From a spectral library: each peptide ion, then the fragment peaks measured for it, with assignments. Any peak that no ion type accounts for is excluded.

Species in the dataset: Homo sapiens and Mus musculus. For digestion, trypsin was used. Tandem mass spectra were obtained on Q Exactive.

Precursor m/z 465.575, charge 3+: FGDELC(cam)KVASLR
[102.055, 5] "imm E";[120.081, 100] "imm F";[175.119, 14] "y1";[205.097, 5] "b2";[302.099, 8] "internal GDE"
[417.237, 8] "y7^2+";[446.271, 17] "y4";[473.779, 6] "y8^2+";[529.295, 5] "y9-18^2+";[538.300, 5] "y9^2+"
[545.343, 13] "y5";[595.812, 9] "y10^2+";[624.323, 36] "y11^2+";[673.434, 10] "y6";[833.469, 12] "y7"
Assignment confidence: 99%

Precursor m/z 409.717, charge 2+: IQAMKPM
[70.066, 11] "imm P";[84.045, 4] "imm Q-17";[84.081, 12] "imm K-17";[86.097, 100] "imm L/I";[101.071, 3] "imm Q"
[101.107, 1] "imm K";[104.053, 4] "imm M";[200.103, 2] "internal QA";[214.154, 1] "a2";[225.123, 5] "b2-17"
[242.149, 8] "b2";[247.110, 19] "y2";[260.142, 5] "internal MK";[313.186, 2] "b3";[331.142, 2] "internal QAM"
[331.180, 3] "internal AMK";[375.205, 8] "y3";[428.233, 1] "internal AMKP";[506.243, 1] "y4";[577.282, 6] "y5"
[688.312, 3] "y6-17";[705.342, 1] "y6"
Assignment confidence: 98%